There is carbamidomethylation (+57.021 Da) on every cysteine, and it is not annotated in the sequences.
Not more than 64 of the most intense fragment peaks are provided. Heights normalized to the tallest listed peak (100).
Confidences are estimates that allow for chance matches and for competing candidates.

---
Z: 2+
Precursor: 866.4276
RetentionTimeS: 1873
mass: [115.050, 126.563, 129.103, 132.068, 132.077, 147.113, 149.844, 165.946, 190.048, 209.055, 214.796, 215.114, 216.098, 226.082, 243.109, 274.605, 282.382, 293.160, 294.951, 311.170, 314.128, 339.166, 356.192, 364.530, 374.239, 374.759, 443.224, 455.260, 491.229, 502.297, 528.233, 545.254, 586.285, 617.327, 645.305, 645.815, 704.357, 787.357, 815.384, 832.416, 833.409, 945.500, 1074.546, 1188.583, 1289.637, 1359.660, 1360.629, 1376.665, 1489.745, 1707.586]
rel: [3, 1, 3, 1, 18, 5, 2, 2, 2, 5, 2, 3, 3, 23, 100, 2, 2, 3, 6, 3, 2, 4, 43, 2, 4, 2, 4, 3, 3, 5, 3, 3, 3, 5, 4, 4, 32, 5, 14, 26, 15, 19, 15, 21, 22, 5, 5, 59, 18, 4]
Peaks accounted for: 147.11 y1, 374.24 y3, 502.30 y4, 617.33 y5, 704.36 y6, 832.42 y7, 945.50 y8, 1074.55 y9, 1188.58 y10, 1289.64 y11, 1376.67 y12, 1489.75 y13, 243.11 b2, 356.19 b3, 443.22 b4, 787.36 b7, 129.10 y1-H2O, 815.38 y7-NH3, 586.29 y10-NH3(2+), 226.08 b2-NH3, 339.17 b3-NH3, 215.11 a2, 216.10 internal TN
Peptide: NQISTNEIQSDQNLK (near certain, 99%)
Formula: C70H118N22O29; Species: Homo sapiens; Observed mass: 1730.841 Da; Order not shown by the fragments: N1-Q2, N13-L14

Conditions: Sample source (organism): Homo sapiens. Fragmentation type: HCD.